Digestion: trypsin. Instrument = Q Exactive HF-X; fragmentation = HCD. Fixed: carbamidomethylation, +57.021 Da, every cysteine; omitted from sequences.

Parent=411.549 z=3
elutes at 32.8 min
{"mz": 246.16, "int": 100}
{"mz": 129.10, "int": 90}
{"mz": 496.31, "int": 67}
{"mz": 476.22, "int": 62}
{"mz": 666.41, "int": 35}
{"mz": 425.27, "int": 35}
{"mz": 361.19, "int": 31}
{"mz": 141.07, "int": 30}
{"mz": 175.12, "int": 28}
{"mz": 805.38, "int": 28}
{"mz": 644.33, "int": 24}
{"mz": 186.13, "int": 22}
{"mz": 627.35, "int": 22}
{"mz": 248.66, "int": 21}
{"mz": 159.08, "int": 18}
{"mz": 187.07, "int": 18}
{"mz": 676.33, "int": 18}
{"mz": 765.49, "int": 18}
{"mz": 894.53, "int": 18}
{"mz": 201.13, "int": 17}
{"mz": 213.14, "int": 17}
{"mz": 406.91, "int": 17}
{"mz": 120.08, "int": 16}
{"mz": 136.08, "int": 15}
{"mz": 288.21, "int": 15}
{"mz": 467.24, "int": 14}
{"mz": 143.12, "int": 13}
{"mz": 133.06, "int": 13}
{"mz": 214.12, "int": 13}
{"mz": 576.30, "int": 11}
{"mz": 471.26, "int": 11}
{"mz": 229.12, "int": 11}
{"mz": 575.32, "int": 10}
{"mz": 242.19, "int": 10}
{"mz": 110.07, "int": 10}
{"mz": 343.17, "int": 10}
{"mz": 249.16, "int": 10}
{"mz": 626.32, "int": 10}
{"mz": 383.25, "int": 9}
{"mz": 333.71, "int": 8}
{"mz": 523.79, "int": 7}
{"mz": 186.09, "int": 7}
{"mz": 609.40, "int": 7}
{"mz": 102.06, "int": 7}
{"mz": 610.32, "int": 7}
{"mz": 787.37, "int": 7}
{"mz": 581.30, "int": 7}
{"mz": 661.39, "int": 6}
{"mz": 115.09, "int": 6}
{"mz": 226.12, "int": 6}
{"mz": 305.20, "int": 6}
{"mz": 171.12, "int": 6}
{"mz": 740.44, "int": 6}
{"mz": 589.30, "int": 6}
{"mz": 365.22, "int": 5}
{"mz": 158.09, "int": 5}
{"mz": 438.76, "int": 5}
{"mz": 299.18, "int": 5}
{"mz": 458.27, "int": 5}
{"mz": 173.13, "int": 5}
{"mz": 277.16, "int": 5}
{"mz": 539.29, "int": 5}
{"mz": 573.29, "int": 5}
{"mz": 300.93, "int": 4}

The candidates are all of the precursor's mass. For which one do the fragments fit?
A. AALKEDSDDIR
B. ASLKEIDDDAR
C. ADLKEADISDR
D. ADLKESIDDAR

Answer D: ADLKESIDDAR.

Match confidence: 0.99
Fragment annotation:
102.06 → Imm-E
158.09 → y1-NH3+
159.08 → a2+
175.12 → y1+
187.07 → b2+
246.16 → y2+
361.19 → y3+
458.27 → LKES internal
467.24 → y8++
476.22 → y4+
523.79 → y9++
539.29 → b5-H2O+
581.30 → y10++
589.30 → y5+
626.32 → b6-H2O+
644.33 → b6+
676.33 → y6+
787.37 → y7-H2O+
805.38 → y7+